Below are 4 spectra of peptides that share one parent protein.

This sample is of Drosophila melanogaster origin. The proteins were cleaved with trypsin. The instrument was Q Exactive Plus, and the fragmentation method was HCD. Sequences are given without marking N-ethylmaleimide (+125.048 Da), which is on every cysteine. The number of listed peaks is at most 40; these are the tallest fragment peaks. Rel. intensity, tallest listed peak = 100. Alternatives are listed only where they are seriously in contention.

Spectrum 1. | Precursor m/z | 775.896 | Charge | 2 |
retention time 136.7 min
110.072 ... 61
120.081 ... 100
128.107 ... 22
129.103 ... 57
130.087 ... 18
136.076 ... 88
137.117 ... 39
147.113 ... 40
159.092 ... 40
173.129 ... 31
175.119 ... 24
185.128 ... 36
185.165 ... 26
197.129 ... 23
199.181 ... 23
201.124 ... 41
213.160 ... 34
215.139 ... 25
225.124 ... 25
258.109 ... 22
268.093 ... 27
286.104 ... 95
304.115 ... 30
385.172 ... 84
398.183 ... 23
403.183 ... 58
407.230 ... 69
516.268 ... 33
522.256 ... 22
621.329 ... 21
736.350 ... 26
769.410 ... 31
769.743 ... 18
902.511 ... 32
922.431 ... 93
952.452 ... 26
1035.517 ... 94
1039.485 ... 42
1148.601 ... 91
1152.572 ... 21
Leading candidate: DSTVIIWDVDPYK (confident)
Labelled peaks: 286.104 -> b3-H2O | 1035.517 -> y8 | 922.431 -> y7 | 1148.601 -> y9 | 136.076 -> imm(Y) | 385.172 -> b4-H2O | 407.230 -> y3 | 403.183 -> b4 | 129.103 -> y1-H2O | 201.124 -> internal TV | 147.113 -> y1 | 159.092 -> imm(W) | 213.160 -> internal VI | 516.268 -> b5 | 173.129 -> internal TV-CO | 304.115 -> b3 | 185.165 -> internal VI-CO | 736.350 -> y6 | 522.256 -> y4 | 621.329 -> y5 | 130.087 -> y1-NH3

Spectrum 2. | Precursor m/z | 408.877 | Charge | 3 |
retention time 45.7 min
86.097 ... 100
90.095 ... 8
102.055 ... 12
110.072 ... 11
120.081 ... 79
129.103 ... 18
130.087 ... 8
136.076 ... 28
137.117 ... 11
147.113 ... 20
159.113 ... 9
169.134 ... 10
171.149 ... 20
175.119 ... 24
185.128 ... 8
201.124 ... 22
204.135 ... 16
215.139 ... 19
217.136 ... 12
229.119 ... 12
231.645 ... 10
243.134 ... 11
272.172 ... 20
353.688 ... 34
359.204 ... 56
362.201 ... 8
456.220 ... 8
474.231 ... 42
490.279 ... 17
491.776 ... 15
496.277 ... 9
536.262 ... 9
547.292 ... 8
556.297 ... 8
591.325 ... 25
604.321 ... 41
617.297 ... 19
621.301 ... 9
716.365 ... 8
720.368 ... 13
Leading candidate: IRGYNFDSPR (confident)
Labelled peaks: 86.097 -> imm(L/I) | 120.081 -> imm(F) | 359.204 -> y3 | 474.231 -> y4 | 604.321 -> b5 | 136.076 -> imm(Y) | 175.119 -> y1 | 272.172 -> y2 | 490.279 -> b4 | 621.301 -> y5 | 456.220 -> y4-H2O

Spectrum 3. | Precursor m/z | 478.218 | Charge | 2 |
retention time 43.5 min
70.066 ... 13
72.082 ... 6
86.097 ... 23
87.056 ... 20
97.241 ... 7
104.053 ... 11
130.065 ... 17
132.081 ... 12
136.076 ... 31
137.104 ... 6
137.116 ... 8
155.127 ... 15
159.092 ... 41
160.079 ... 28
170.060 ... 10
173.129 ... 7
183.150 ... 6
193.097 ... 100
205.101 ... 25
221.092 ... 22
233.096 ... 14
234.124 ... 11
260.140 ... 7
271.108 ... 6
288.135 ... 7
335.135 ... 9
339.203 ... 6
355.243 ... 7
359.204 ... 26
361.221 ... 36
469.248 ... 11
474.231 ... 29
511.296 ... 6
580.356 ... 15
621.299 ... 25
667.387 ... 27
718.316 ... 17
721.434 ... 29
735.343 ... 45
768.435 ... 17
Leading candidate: GYNFDSPR (confident)
Labelled peaks: 193.097 -> a2 | 735.343 -> y6 | 136.076 -> imm(Y) | 474.231 -> y4 | 359.204 -> y3 | 621.299 -> y5 | 221.092 -> b2 | 87.056 -> imm(N) | 718.316 -> y6-NH3 | 70.066 -> imm(P) | 335.135 -> b3

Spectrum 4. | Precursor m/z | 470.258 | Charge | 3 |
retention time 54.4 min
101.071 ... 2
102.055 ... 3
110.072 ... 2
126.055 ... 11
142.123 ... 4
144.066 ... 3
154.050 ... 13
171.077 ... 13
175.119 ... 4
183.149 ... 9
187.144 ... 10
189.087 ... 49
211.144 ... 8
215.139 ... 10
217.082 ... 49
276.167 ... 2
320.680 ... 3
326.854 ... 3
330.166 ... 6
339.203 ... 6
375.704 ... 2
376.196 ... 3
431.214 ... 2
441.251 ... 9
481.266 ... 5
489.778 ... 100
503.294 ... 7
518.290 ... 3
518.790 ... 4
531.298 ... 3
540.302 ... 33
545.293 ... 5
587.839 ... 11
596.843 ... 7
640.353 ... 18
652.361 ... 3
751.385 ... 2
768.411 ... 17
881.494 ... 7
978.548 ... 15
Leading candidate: SELTPLQHNITR (confident)
Labelled peaks: 489.778 -> y8++ | 189.087 -> a2 | 217.082 -> b2 | 540.302 -> y9++ | 640.353 -> y5 | 768.411 -> y6 | 978.548 -> y8 | 587.839 -> y10-H2O++ | 215.139 -> internal LT | 187.144 -> internal LT-CO | 183.149 -> internal PL-CO | 441.251 -> y7++ | 211.144 -> internal PL | 596.843 -> y10++ | 881.494 -> y7 | 503.294 -> y4 | 339.203 -> internal PLQ | 330.166 -> b3 | 481.266 -> y8-NH3++ | 175.119 -> y1 | 531.298 -> y9-H2O++ | 376.196 -> y6-NH3++ | 320.680 -> y5++ | 652.361 -> y11-H2O++ | 102.055 -> imm(E) | 110.072 -> imm(H) | 375.704 -> y6-H2O++ | 431.214 -> b4 | 276.167 -> y2 | 101.071 -> imm(Q)

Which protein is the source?
WD repeat-containing protein 26 homolog (CG7611, Q7K0L4).

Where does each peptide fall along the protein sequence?
SELTPLQHNITR (197-208), DSTVIIWDVDPYK (335-347), IRGYNFDSPR (469-478), GYNFDSPR (471-478).

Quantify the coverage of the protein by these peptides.
35 of 630 amino acid residues (6%).